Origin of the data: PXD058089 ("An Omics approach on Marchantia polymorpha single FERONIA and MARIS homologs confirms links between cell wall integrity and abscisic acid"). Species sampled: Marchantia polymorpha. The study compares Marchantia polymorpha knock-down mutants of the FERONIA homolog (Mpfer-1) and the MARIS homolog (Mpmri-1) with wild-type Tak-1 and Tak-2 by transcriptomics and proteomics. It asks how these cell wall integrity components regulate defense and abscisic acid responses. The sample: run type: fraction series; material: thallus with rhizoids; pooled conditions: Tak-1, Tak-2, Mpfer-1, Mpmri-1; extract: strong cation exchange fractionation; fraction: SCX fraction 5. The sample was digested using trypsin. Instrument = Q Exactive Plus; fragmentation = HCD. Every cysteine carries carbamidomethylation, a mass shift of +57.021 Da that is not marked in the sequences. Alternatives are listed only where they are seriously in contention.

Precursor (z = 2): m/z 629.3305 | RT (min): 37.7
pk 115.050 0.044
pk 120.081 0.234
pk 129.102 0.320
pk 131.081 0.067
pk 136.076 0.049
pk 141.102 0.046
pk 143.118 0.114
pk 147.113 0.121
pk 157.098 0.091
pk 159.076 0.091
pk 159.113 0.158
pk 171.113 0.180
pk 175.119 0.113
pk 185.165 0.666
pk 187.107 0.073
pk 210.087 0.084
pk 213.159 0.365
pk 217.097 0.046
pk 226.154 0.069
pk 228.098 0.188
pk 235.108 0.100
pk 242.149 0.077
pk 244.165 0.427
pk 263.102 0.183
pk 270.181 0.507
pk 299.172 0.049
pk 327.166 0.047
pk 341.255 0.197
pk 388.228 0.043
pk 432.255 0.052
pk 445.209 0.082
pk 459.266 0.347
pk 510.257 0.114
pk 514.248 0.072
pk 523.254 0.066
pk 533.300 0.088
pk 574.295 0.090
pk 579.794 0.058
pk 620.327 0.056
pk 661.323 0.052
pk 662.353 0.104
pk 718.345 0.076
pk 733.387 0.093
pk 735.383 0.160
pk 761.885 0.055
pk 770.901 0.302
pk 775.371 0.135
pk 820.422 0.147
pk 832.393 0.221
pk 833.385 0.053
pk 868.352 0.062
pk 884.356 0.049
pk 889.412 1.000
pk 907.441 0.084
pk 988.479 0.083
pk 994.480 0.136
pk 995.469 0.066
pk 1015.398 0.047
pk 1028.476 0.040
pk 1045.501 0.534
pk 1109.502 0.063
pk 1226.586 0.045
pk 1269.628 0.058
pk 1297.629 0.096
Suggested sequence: VIGVGGGGSN[+0.9840]AVNR (99%)
PTMs: deamidation on N10
Elemental formula: C51H88N18O19
Precursor mass error: -0.7 ppm
Measured neutral mass: 1256.646 Da
Order not fixed by the main ion series: V12-N13
Peaks accounted for: 115.050 GG internal; 129.102 GV-CO internal; 143.118 IG-CO internal; 157.098 GV internal; 171.113 IG internal; 175.119 y1; 185.165 a2; 213.159 b2; 270.181 b3; 388.228 y3; 445.209 y10²⁺; 459.266 y4; 514.248 y12-H2O²⁺; 523.254 y12²⁺; 574.295 y5; 579.794 y13²⁺; 620.327 prec-H2O²⁺; 661.323 y6; 718.345 y7; 775.371 y8; 832.393 y9; 889.412 y10; 988.479 y11; 1028.476 y12-NH3; 1045.501 y12